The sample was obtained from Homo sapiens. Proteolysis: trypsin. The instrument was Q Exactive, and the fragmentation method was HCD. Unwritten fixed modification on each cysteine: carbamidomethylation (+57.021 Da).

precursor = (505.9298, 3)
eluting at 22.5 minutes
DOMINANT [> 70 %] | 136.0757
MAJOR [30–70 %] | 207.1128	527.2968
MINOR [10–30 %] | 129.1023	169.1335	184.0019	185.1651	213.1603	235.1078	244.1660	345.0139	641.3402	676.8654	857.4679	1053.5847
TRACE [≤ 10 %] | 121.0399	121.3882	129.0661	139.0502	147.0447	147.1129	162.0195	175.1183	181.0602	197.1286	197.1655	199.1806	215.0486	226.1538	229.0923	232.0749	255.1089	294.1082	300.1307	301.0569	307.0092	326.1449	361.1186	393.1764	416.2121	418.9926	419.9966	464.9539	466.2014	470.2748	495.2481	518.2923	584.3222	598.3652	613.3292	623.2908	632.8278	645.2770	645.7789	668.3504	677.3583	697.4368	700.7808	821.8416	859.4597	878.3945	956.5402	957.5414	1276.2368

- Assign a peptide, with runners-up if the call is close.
  YAGGNPVCVRPTPK
ID confidence: 99%

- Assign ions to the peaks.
  immonium Y 136.0757 | a2 207.1128 | y9++ 527.2968 | y7 857.4679 | b2 235.1078 | y1-H2O 129.1023 | y9 1053.5847 | y12++ 641.3402 | internal PV-CO 169.1335 | y2 244.1660 | y13++ 676.8654 | internal GGN 229.0923 | internal PV 197.1286 | y8 iso1 957.5414 | y9-H2O++ 518.2923 | y8 956.5402 | y6 697.4368 | y5 598.3652 | y12-NH3++ 632.8278 | internal GGNP 326.1449 | y10++ 584.3222 | y13-NH3++ 668.3504 | y1 147.1129 | internal AGGN 300.1307 | y2-H2O 226.1538 | internal AG 129.0661

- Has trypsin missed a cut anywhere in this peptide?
  Missed sites: 0.